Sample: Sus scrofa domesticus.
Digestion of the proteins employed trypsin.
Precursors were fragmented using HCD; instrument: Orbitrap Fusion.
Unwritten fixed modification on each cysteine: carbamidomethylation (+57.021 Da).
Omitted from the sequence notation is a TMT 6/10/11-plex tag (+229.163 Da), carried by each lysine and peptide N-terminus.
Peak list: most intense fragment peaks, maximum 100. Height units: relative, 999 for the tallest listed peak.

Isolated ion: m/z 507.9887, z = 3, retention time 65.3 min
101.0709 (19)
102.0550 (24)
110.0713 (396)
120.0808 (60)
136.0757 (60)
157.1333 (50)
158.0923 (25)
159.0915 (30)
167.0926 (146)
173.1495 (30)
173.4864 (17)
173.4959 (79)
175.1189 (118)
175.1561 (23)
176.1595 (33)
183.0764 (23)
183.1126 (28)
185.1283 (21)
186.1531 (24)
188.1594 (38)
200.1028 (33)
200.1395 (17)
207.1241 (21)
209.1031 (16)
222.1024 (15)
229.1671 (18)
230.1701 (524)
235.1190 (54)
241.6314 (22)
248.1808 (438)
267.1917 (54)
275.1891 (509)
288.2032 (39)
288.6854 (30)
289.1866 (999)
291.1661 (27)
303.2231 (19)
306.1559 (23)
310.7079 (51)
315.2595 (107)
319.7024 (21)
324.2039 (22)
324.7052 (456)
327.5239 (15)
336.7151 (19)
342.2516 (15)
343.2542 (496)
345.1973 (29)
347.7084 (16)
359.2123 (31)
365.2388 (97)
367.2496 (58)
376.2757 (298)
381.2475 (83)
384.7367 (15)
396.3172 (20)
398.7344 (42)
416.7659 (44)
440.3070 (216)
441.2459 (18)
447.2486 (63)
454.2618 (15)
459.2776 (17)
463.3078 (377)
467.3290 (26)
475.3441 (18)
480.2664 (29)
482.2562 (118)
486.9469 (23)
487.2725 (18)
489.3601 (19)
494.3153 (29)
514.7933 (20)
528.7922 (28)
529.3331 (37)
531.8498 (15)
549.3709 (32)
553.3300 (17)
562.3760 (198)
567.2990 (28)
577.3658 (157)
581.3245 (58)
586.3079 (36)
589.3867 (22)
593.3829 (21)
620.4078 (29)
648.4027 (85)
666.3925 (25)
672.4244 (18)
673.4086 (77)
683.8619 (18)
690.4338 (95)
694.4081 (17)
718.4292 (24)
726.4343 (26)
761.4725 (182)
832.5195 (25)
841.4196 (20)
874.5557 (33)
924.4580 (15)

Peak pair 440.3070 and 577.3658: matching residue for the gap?
The spacing comes out at 137.0588. That corresponds to histidine (H), residue mass 137.0589.

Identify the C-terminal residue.
Lysine, K.

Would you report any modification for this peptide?
No modification to report.

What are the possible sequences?
IPHAIAQVSK (0.99)

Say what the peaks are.
101.07 (immonium Q); 110.07 (immonium H); 157.13 (internal AI-CO); 185.13 (internal AI); 200.10 (internal AQ); 207.12 (internal PH-CO); 209.10 (internal HA); 230.17 (cleaved tag); 235.12 (internal PH); 289.19 (b3²⁺); 306.16 (internal PHA); 315.26 (a1); 324.71 (b4²⁺); 336.72 (y4-H2O²⁺); 343.25 (b1); 376.28 (y1); 381.25 (b5²⁺); 416.77 (b6²⁺); 440.31 (b2); 463.31 (y2); 549.37 (a3); 562.38 (y3); 577.37 (b3); 620.41 (a4); 648.40 (b4); 672.42 (y4-H2O); 673.41 (y4-NH3); 690.43 (y4); 832.52 (b6); 874.56 (y6)

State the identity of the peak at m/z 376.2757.
Peak at m/z 376.2757, assigned y1: the last residue (K), charge 1+.

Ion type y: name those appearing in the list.
y1, y2, y3, y4 and y6.